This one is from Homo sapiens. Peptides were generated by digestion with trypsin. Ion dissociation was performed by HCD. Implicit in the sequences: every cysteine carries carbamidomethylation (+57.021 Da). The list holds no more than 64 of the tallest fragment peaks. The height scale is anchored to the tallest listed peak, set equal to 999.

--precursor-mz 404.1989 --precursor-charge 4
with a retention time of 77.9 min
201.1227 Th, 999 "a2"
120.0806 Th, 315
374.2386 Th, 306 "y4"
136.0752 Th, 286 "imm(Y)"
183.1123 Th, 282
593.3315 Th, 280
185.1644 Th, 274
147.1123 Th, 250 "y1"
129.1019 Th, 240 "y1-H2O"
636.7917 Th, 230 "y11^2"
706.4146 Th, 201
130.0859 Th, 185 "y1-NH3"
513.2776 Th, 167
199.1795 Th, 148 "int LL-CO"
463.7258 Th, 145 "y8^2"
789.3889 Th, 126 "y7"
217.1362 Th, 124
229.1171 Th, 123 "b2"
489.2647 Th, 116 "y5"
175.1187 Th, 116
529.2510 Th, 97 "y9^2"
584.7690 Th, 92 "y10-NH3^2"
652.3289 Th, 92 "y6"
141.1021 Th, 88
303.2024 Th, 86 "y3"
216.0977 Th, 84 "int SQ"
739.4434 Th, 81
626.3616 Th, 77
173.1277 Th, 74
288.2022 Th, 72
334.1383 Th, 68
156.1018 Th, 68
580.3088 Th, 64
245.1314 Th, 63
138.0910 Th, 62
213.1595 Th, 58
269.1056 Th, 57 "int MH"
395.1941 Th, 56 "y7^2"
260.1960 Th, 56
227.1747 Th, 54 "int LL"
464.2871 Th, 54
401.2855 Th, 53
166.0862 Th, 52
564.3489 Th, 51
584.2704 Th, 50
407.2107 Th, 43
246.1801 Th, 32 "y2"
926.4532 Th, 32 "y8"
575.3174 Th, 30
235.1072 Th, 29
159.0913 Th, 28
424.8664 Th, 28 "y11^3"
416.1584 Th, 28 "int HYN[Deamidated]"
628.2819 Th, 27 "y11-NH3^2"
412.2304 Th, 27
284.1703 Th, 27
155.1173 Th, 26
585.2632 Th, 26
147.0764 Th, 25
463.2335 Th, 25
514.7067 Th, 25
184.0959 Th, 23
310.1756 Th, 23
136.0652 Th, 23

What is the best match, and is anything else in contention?
DLLSQMHHYN[Deamidated]AGVK
Estimated confidence: near certain, 99%
Close rivals: n/a

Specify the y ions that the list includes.
y1, y2, y3, y4, y5, y6, y7, y8, y9 and y11.

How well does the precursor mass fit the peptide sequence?
Calc. m/z 404.1990, error -0.2 ppm.

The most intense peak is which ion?
At m/z 201.1227: a2, corresponding to the first 2 residues (DL), charge 1+, minus CO.

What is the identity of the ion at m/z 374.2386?
What appears at m/z 374.2386 is y4, namely the last 4 residues (AGVK), charge 1+.